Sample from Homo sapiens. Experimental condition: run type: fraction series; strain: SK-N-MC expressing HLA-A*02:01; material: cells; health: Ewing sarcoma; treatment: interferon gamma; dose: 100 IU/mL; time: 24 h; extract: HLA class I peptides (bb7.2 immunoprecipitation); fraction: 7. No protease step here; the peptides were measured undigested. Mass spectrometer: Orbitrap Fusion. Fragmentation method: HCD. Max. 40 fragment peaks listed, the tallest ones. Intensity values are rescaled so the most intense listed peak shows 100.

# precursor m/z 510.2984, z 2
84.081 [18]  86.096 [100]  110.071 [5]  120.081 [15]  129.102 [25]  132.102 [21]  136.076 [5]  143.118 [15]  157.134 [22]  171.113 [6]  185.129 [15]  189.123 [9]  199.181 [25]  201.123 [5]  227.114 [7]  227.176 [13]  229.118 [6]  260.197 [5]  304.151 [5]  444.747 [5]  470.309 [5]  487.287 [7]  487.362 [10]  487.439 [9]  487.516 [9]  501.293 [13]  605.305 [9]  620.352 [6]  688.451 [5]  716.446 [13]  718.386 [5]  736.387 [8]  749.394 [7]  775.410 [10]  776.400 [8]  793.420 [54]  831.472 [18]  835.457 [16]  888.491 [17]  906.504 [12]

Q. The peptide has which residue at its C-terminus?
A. Residue: leucine or isoleucine (L/I).

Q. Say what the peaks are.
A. Imm-L/I = 86.096 | y7 = 793.420 | a2 = 199.181 | y1 = 132.102 | b7 = 831.472 | b8 = 888.491 | Imm-F = 120.081 | p-H2O++ = 501.293 | b2 = 227.176 | b6 = 716.446 | y8 = 906.504 | y7-H2O = 775.410 | y2 = 189.123 | y7-NH3 = 776.400 | y2-H2O = 171.113 | a6 = 688.451 | b4 = 470.309 | internal LS = 201.123 | b8++ = 444.747 | y3 = 304.151

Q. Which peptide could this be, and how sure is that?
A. LLSRFVDGL, probability 0.99

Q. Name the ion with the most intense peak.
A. The ion observed at m/z 86.096 is Imm-L/I. It represents the immonium ion of leucine or isoleucine.

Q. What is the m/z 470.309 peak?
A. m/z 470.309 is assigned as b4, that is, the first 4 residues (LLSR), charge 1+.

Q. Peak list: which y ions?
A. y1, y2, y3, y7 and y8.

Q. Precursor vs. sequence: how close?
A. Since the calculated m/z is 510.2978, the error works out to +1.1 ppm.